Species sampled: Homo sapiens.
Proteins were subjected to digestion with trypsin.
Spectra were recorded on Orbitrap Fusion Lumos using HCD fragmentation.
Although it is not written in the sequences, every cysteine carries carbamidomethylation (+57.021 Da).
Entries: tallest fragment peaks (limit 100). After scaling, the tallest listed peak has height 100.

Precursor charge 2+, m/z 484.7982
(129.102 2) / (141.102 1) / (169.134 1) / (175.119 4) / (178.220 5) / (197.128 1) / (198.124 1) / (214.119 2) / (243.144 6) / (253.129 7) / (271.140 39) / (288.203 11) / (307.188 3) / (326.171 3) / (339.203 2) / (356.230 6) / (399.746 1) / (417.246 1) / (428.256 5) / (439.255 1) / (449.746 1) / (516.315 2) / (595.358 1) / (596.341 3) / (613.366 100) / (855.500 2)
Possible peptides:
- LK[GG]PVELR	almost certain
Elemental formula: C43H77N13O12
Calculated mass: 967.5815 Da
Precursor error: +0.4 ppm
Intensity explained: 69%
Backbone bonds with an ion: 6 of 6
Marked peaks: 175.119 -> y1; 288.203 -> y2; 417.246 -> y3; 516.315 -> y4; 613.366 -> y5; 307.188 -> y5++; 855.500 -> y6; 428.256 -> y6++; 356.230 -> b2; 595.358 -> y5-H2O; 596.341 -> y5-NH3; 339.203 -> b2-NH3; 169.134 -> int(PV-CO); 197.128 -> int(PV); 326.171 -> int(PVE); 439.255 -> int(PVEL)